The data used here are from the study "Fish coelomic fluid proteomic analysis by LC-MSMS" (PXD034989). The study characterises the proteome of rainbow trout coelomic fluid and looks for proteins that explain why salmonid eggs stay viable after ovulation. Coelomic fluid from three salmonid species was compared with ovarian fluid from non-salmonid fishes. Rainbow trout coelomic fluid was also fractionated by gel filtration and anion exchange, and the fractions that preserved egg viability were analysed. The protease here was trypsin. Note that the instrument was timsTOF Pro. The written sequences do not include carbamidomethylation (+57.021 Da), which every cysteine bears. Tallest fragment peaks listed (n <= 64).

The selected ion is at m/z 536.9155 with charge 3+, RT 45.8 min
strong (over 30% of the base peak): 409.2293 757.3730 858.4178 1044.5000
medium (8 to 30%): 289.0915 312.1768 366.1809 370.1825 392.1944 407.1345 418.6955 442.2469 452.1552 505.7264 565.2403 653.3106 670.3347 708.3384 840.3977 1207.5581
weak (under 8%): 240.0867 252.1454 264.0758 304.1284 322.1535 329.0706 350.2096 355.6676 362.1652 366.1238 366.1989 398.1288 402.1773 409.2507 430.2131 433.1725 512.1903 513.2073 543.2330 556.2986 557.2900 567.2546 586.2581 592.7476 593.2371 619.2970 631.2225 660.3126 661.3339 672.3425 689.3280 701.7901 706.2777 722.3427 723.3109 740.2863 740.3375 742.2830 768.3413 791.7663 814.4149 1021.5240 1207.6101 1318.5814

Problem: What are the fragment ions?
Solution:
312.1768	y2+
409.2293	y3+
556.2986	y4+
670.3347	y5+
757.3730	y6+
858.4178	y7+
1044.5000	y8+
1207.5581	y9+
402.1773	b3+
565.2403	b4+
653.3106	y5-NH3+
740.3375	y6-NH3+
370.1825	y6-H2O++
840.3977	y7-H2O+
1318.5814	y10-NH3+
452.1552	internal CQY

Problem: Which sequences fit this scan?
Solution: ICQYWTSNFPHR
Confidence in the match: high

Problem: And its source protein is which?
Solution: Prothrombin (LOC113051457, A0A6P6KH95, Carassius auratus), residues 133 to 144.